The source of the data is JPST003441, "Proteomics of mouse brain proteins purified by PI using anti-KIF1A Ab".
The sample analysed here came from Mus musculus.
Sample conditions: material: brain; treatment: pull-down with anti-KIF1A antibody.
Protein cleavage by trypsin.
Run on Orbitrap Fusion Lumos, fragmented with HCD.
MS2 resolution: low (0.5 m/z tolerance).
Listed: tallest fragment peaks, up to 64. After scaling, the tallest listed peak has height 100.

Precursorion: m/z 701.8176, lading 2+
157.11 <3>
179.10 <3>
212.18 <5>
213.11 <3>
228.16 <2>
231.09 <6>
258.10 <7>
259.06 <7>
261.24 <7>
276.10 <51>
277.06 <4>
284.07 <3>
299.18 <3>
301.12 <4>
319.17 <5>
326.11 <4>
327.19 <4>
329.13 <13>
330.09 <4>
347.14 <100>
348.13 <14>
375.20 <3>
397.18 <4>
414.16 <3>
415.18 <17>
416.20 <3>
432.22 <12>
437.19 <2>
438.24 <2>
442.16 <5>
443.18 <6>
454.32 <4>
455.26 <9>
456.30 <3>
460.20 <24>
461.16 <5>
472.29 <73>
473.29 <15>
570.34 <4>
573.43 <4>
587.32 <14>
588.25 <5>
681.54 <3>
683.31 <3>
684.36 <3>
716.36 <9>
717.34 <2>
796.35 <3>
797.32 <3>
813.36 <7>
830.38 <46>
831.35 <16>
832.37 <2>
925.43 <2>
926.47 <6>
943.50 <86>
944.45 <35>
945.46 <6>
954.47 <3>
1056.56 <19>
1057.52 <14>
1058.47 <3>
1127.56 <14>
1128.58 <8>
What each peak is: y2 261.24, y3 375.20, y4 472.29, y5 587.32, y6 716.36, y7 830.38, y8 943.50, y9 1056.56, y10 1127.56, b2 276.10, b3 347.14, b4 460.20, b5 573.43, y4-H2O 454.32, y4-NH3 455.26, y5-NH3 570.34, y7-NH3 813.36, y8-H2O 925.43, y8-NH3 926.47, b2-H2O 258.10, b3-H2O 329.13, b4-H2O 442.16, b4-NH3 443.18, a3 319.17, a4 432.22, y4-NH3 M+1 456.30, b4 M+1 461.16, y4 M+1 473.29, y5 M+1 588.25, y6 M+1 717.34, y7 M+1 831.35, y8 M+1 944.45, y9 M+1 1057.52, y10 M+1 1128.58
Top hit: C(+58.01)NAIINEDPNNK
Chance of being right: 99%
Close rivals: none
Chemical formula: C56H91N17O23S; Calculated monoisotopic mass: 1401.6194 Da; Mass error: +0.9 ppm; Intensity explained: 83%; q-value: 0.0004; Organism: Mus musculus; Neutral mass: 1401.621 Da; Order not shown by the fragments: C1-N2, N11-K12